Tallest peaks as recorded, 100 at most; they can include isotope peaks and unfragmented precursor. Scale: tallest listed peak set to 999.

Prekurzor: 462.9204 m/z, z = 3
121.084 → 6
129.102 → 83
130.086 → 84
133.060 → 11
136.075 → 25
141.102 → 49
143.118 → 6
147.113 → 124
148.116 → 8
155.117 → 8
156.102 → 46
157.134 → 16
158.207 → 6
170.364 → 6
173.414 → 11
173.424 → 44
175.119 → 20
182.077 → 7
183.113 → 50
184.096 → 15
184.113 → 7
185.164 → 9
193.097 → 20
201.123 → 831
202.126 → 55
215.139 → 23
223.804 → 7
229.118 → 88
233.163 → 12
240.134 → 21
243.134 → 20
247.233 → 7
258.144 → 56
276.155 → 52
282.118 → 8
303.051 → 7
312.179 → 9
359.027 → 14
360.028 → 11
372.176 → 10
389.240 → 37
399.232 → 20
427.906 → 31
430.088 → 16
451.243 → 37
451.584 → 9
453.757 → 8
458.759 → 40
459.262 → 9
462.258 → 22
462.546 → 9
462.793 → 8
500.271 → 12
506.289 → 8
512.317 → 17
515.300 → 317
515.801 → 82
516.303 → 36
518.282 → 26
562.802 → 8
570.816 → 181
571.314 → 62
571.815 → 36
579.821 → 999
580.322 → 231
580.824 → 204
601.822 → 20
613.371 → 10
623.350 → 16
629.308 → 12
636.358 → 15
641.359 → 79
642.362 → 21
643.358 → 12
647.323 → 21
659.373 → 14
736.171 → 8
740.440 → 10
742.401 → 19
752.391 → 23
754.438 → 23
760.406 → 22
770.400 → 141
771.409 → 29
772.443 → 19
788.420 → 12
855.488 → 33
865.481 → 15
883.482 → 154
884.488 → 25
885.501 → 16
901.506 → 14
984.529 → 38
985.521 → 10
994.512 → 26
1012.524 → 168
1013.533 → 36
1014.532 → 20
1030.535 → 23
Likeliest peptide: DIELRIEELEK
ID confidence: confident
Modified residues: none; Mass error: -0.6 ppm; Cleavages seen: 10 of 10; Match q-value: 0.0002; Precursor neutral mass: 1385.739 Da
Assigned peaks: 579.82 [y9 2+]; 201.12 [a2]; 515.30 [y8 2+]; 580.32 [y9 2+ iso1]; 580.82 [y9 2+ iso2]; 570.82 [y9-H2O 2+]; 147.11 [y1]; 229.12 [b2]; 130.09 [y1-NH3]; 129.10 [y1-H2O]; 515.80 [y8 2+ iso1]; 571.31 [y9-H2O 2+ iso1]; 258.14 [y2-H2O]; 202.13 [a2 iso1]; 276.16 [y2]; 458.76 [y7 2+]; 389.24 [y3]; 571.82 [y9-H2O 2+ iso2]; 516.30 [y8 2+ iso2]; 518.28 [y4]; 215.14 [int(IE-CO)]; 760.41 [y6]; 647.32 [y5]; 243.13 [int(IE)]; 399.23 [int(ELR)]; 742.40 [y6-H2O]; 512.32 [int(IELR)]; 636.36 [y10 2+]; 500.27 [y4-H2O]; 629.31 [y5-H2O]; 372.18 [int(IEE)]; 459.26 [y7 2+ iso1]; 506.29 [y8-H2O 2+]; 148.12 [y1 iso1]

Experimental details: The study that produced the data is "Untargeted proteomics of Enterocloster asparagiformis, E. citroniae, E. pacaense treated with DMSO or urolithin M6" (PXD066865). Conditions of this sample: material: cell lysate; treatment: vehicle (DMSO); time: 4 h. Digestion: trypsin. The experiment used Orbitrap Fusion as its mass spectrometer.